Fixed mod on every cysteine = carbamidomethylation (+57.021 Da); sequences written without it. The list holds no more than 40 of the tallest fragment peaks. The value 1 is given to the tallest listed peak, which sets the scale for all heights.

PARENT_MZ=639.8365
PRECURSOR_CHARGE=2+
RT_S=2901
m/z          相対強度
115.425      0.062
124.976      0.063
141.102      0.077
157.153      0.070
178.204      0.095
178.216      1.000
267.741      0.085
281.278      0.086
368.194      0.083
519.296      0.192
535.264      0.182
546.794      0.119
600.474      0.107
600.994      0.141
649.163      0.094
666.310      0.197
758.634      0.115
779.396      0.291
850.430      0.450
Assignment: VSK[GG]ALMASMAR (almost certain)
Modifications: a diglycine remnant of ubiquitin on K3
Calculated monoisotopic mass: 1277.6584 Da
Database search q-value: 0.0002
Neutral mass: 1277.658 Da
Assignments:
ion	m/z
y5	535.264
y9^2	546.794
y6	666.310
y7	779.396
y8	850.430

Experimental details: Organism: Homo sapiens. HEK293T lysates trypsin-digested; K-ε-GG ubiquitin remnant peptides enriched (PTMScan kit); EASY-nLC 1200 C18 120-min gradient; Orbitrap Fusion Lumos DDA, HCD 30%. The sample: strain: HEK293T; material: cells; genotype: mysterin wild type overexpression; extract: K-ε-GG ubiquitin remnant peptide enrichment. The digestion used trypsin. The measurements used Orbitrap Fusion Lumos as the mass spectrometer and HCD for fragmentation.